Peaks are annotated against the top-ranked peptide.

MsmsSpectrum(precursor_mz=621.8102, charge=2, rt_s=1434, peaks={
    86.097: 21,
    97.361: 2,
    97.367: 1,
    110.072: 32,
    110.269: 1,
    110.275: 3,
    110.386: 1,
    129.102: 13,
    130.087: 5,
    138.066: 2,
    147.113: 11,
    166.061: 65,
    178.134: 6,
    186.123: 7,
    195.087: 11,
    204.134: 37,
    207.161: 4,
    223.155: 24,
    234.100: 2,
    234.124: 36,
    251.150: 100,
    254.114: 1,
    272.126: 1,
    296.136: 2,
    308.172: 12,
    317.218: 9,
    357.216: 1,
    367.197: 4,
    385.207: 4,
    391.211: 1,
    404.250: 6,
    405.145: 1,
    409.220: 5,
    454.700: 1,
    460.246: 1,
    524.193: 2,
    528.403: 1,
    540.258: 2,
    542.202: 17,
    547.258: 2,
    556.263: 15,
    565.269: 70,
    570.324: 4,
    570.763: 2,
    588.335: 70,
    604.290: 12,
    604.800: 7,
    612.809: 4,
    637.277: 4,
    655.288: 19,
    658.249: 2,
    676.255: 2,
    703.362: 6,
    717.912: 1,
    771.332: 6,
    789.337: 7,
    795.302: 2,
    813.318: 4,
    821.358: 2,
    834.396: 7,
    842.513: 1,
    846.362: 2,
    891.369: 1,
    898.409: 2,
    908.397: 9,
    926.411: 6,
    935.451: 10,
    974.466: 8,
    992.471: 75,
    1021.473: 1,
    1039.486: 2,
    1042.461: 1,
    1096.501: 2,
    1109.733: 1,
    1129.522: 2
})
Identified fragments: y1 at 147.11, y2 at 204.13, y3 at 317.22, y4 at 404.25, y6 at 588.34, y7 at 703.36, y8 at 834.40, y9 at 935.45, y10 at 992.47, y11 at 1129.52, y11 2+ at 565.27, b2 at 251.15, b3 at 308.17, b4 at 409.22, b5 at 540.26, b6 at 655.29, b9 at 926.41, b10 at 1039.49, b11 at 1096.50, y1-H2O at 129.10, y1-NH3 at 130.09, y2-H2O at 186.12, y6-H2O at 570.32, y10-H2O at 974.47, y11-H2O 2+ at 556.26, b4-H2O at 391.21, b6-H2O at 637.28, b8-H2O at 821.36, b9-H2O at 908.40, b9-H2O 2+ at 454.70, b10-H2O at 1021.47, a2 at 223.16, a9 at 898.41, parent-H2O 2+ at 612.81, internal HG at 195.09, internal PSS-H2O at 254.11, internal PSS at 272.13, internal HGT at 296.14, internal PSSI at 385.21, internal GTMD at 405.15, imm(L/I) at 86.10, imm(H) at 110.07
First choice: IHGTMDPSSIGK (0.99)
Theoretical neutral mass: 1241.6074 Da
Intensity explained: 75%
Bond coverage: 10 of 11
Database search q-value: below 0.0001
Source protein: ErfK/YbiS/YcfS/YnhG family protein (Pden_0807, A1B075)
Position in protein: 171-182
Protein's organism: Paracoccus denitrificans

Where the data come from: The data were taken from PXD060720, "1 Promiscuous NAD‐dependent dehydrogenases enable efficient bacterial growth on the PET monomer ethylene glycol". Sample species: Paracoccus denitrificans SD1. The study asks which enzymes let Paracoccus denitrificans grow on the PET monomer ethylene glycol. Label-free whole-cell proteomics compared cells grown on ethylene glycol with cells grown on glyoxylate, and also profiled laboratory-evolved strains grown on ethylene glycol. Enzyme used for proteolysis: trypsin. The instrument in this experiment was Orbitrap Exploris 480; ions were fragmented by HCD.